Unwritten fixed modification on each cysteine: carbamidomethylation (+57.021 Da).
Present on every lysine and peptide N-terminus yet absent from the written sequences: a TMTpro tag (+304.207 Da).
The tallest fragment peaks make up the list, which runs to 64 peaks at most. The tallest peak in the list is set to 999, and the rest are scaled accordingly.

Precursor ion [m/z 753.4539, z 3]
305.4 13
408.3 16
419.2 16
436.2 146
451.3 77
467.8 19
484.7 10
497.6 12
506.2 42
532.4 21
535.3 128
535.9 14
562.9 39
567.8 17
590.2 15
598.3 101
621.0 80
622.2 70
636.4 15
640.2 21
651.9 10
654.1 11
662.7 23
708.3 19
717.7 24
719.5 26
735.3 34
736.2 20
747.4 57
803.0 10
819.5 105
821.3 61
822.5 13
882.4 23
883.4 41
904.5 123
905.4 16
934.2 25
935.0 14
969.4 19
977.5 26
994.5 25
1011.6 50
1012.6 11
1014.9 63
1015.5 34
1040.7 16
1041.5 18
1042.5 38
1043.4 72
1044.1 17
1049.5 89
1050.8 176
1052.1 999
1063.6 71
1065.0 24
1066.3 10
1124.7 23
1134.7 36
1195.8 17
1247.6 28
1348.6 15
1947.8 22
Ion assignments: 419.2 b1+ | 436.2 y6-H2O+++ | 451.3 y1+ | 506.2 b2+ | 532.4 b7++ | 562.9 y4++ | 598.3 y5++ | 621.0 b3+ | 662.7 y6++ | 708.3 b4+ | 719.5 y7++ | 747.4 p-H2O+++ | 819.5 y9++ | 821.3 b5+ | 822.5 b5+ 13C | 883.4 y2+ | 904.5 b11++ | 994.5 y3-NH3+ | 1011.6 y3+ | 1012.6 y3+ 13C | 1063.6 b7+ | 1124.7 y4+ | 1134.7 b8+ | 1247.6 b9+
Rank 1: NSDSILEAIQKK
Confidence: 99%
Calculated monoisotopic mass: 2257.3463 Da
Error: -2.9 ppm
Intensity explained: 36%
Source protein: NADH dehydrogenase [ubiquinone] flavoprotein 2, mitochondrial (NDUFV2, P19404)
Position in protein: 144-155
Protein's organism: Homo sapiens
Order taken from the database: none

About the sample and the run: Taxon: Homo sapiens. The peptides result from digestion with trypsin. The mass spectrometer used was Orbitrap Fusion Lumos, with CID as the fragmentation method. Fragment tolerance: 0.5 m/z.